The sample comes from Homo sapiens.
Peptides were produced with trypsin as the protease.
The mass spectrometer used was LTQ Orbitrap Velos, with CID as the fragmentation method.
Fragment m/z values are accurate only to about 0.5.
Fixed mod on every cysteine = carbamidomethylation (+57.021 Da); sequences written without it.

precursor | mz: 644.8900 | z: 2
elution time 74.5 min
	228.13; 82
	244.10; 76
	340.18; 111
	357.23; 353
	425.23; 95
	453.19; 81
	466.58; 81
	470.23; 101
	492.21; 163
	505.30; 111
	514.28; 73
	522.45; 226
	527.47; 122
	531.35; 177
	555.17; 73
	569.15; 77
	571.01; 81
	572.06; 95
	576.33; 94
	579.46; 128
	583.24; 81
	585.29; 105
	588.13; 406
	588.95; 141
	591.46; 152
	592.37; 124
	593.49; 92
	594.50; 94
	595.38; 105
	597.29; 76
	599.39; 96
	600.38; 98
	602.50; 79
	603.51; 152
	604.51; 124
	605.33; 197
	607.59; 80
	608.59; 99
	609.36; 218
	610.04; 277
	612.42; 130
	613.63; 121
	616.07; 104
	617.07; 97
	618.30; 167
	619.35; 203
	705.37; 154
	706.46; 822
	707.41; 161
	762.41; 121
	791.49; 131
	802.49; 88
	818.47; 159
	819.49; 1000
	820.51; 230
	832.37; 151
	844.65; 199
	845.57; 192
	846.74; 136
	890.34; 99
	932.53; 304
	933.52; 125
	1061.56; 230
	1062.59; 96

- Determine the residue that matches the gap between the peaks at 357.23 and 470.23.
  A gap of 113.00 fits leucine or isoleucine (L/I), residue mass 113.08.

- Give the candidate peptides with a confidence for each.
  INEILSNALK(+8)R(+10) (0.99)

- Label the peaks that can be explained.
  819.49 y7, 706.46 y6, 588.13 y10(2+), 357.23 b3, 932.53 y8, 1061.56 y9, 820.51 y7 M+1, 619.35 y5, 531.35 y9(2+), 707.41 y6 M+1, 933.52 y8 M+1, 340.18 b3-17, 505.30 y4, 470.23 b4, 1062.59 y9 M+1, 802.49 y7-17, 228.13 b2, 583.24 b5, 453.19 b4-17, 602.50 y5-17, 555.17 a5

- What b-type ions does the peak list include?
  b2, b3, b4 and b5.

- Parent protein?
  Heterogeneous nuclear ribonucleoprotein M (HNRNPM, P52272), residues 372 to 382.

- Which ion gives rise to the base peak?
  That's y7 at m/z 819.49, in other words the last 7 residues (LSNALKR), charge 1+.